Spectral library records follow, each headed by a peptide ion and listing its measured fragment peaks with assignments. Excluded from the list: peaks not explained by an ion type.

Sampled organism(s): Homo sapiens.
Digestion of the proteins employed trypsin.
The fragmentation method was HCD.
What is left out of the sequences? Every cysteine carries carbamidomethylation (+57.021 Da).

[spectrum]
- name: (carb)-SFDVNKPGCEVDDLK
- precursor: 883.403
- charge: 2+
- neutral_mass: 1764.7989
Peak m/z	intensity	Ion
103.050	11	a1
120.081	75	imm F
129.102	100	y1-H2O
130.086	37	y1-NH3
131.045	30	b1
147.112	61	y1
187.107	20	DV-CO internal
215.102	14	DV internal
235.107	26	FD-CO internal
243.145	51	NK internal
260.102	36	b2-H2O
260.196	61	y2
263.102	36	FD internal
315.111	18	PGC internal
347.101	7	GCE internal
362.171	7	FDV internal
375.223	17	y3
393.139	82	b3
444.154	34	PGCE internal
490.250	23	y4
492.208	7	b4
543.221	28	PGCEV internal
589.319	13	y5
658.248	31	PGCEVD internal
935.411	14	y8
1014.456	12	y9-H2O
1032.464	97	y9
1160.559	7	y10
1274.603	7	y11
P(correct): 99%